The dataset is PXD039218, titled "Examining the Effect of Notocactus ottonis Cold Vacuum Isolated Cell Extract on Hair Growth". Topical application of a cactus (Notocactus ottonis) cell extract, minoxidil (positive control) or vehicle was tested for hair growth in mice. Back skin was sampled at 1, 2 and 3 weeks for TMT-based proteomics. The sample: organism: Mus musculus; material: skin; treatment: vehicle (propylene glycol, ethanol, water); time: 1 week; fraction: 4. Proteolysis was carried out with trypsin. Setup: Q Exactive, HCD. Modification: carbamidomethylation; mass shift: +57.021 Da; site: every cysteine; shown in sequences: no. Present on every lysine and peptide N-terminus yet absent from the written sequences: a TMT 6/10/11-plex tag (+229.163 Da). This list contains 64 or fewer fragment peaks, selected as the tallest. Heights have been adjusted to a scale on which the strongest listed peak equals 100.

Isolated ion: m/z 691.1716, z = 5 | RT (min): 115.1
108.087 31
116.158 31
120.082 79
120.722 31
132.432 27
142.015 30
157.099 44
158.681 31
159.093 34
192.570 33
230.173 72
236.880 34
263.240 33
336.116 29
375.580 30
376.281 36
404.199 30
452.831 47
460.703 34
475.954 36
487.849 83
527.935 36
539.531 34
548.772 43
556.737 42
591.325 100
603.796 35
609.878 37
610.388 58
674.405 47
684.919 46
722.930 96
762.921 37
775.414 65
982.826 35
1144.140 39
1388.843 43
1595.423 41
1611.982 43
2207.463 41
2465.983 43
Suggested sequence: MVMPSWFDLMGLSPDAPEDEAGIKK (0.90)
Chemical formula: C147[13C]12H250N31[15N]3O44S3 | Calculated monoisotopic mass: 3450.7846 Da | Precursor error: +10.7 ppm | Explained intensity: 36% | Source protein: Acyl-protein thioesterase 2 (Lypla2, Q9WTL7) | Location: 70-94 | Measured neutral mass: 3450.822 Da | Order taken from the database: M1-M3, P4-S5, W6-A16, D19-E20, A21-K24
Fragment matches:
120.082 → imm. F
159.093 → imm. W
230.173 → whole tag
376.281 → y1
487.849 → y5^2
591.325 → b3
609.878 → y7^2
674.405 → y8^2
722.930 → y9^2
775.414 → b5